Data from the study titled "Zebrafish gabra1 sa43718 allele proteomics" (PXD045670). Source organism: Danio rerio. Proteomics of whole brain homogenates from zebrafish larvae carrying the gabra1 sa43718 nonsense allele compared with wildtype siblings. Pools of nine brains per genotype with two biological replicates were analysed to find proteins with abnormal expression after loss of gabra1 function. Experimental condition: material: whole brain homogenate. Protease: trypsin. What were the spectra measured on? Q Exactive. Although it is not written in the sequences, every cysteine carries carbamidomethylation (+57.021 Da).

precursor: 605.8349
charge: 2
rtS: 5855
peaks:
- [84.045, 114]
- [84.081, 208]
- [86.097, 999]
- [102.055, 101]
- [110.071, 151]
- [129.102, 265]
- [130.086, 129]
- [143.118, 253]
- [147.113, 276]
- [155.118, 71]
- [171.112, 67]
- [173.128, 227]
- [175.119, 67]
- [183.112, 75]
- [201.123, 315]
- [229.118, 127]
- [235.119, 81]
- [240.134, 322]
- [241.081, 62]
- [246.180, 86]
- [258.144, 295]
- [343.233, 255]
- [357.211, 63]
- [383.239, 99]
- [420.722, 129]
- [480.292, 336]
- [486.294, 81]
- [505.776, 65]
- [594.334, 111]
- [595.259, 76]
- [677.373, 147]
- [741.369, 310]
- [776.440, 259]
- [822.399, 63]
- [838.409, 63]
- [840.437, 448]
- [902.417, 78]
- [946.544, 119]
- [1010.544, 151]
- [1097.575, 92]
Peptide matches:
#1 LSGIVM[+15.9949]NPHVK (prob. 0.99)
Modifications: oxidation on M6 | Chemical formula: C53H91N15O15S | Calculated mass: 1209.6540 Da | Bond coverage: 10 of 10 | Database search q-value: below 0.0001 | Protein: ATP synthase peripheral stalk subunit OSCP, mitochondrial (atp5po, Q6DRD1) | Location: 71-81 | Organism: Danio rerio | Residues the ladder does not order: none
Explained peaks: imm L/I (86.097); y7 (840.437); y4 (480.292); b3-H2O (240.134); b2 (201.123); y6 (741.369); b3 (258.144); y1 (147.113); y1-H2O (129.102); y7-CH4SO (776.440); int GI-CO (143.118); a2 (173.128); imm K-NH3 (84.081); imm H (110.071); y9 (1010.544); y6-CH4SO (677.373); y7^2+ (420.722); y1-NH3 (130.086); y9-CH4SO (946.544); y5 (594.334); y3 (383.239); y10 (1097.575); y2 (246.180); int PH (235.119); b2-H2O (183.112); int GI (171.112); y9^2+ (505.776); int SGIV (357.211)